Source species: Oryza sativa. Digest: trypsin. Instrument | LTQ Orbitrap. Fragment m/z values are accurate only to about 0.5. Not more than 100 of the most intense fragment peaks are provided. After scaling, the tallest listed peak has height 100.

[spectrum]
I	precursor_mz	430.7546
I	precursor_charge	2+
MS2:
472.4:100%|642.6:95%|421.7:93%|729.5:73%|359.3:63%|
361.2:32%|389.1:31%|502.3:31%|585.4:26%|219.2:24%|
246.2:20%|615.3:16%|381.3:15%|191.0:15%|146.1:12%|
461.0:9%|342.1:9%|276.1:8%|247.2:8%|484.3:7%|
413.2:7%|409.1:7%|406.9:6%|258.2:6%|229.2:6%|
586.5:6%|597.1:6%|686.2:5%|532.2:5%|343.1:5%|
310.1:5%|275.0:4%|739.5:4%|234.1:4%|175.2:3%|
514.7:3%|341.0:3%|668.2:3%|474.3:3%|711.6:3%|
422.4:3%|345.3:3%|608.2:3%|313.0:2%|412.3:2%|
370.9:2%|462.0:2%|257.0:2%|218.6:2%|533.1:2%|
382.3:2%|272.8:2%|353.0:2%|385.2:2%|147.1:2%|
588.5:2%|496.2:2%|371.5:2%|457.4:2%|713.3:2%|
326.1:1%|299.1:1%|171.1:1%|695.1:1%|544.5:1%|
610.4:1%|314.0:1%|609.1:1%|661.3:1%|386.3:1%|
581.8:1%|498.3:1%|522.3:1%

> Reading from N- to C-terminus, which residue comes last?
Arginine (R).

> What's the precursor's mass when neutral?
It is 859.495 Da, since (m/z − 1.00728) × 2 gives that value.

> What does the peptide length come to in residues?
The peptide is 8 residues long.

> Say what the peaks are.
* 175.2 = y1
* 191.0 = a2
* 219.2 = b2
* 229.2 = y2-NH3
* 246.2 = y2
* 258.2 = b3-H2O
* 276.1 = b3
* 359.3 = y3
* 389.1 = b4
* 421.7 = p-H2O 2+
* 472.4 = y4
* 484.3 = b5-H2O
* 502.3 = b5
* 585.4 = y5
* 586.5 = y5 M+1
* 615.3 = b6
* 642.6 = y6
* 711.6 = y7-H2O
* 729.5 = y7

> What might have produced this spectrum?
MSGLLLAR (99%)